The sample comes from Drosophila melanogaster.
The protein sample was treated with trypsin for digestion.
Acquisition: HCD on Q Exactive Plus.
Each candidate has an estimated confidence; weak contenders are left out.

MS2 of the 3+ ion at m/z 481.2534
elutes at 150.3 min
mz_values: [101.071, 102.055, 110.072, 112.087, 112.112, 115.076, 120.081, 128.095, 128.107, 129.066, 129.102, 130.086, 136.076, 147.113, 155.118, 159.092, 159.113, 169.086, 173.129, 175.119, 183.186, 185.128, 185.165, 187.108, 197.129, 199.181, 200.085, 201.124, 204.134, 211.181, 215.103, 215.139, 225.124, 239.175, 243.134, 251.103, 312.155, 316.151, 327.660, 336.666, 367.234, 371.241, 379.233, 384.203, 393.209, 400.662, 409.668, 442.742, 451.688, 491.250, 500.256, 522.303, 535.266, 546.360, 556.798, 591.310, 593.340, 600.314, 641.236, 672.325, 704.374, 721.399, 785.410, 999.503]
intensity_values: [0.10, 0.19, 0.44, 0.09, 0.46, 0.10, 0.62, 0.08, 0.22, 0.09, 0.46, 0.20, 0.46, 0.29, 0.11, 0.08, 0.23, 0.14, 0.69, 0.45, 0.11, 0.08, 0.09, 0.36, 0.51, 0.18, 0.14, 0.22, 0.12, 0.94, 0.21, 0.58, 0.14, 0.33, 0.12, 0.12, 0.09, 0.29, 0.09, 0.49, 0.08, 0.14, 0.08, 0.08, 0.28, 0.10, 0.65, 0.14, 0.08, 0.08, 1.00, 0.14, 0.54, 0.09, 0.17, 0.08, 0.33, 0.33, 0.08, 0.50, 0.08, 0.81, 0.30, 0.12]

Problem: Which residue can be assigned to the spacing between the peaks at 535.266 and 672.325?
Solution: Peak-to-peak difference 137.059; matches histidine (H), residue mass 137.059.

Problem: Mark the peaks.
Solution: 175.119 -> y1 +R | 535.266 -> y5 | 672.325 -> y6 +H | 336.666 -> y6^2 | 785.410 -> y7 +L | 393.209 -> y7^2 | 442.742 -> y8^2 +V | 999.503 -> y9 +D | 500.256 -> y9^2 | 556.798 -> y10^2 +I | 600.314 -> y11^2 +S | 243.134 -> b2 +EL | 327.660 -> y6-H2O^2 | 384.203 -> y7-H2O^2 | 491.250 -> y9-H2O^2 | 591.310 -> y11-H2O^2 | 225.124 -> b2-H2O | 312.155 -> b3-H2O | 102.055 -> a1 | 215.139 -> a2 | 316.151 -> int. SID | 110.072 -> imm. H | 112.087 -> imm. R-NH3

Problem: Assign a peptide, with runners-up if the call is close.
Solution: ELSIDVLHSMAAR
Match confidence: 99%

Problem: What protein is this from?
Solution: LD20667p (Zir, Q9VPI9), residues 925 to 937.

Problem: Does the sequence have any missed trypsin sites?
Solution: The peptide contains none.

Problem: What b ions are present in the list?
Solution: b2.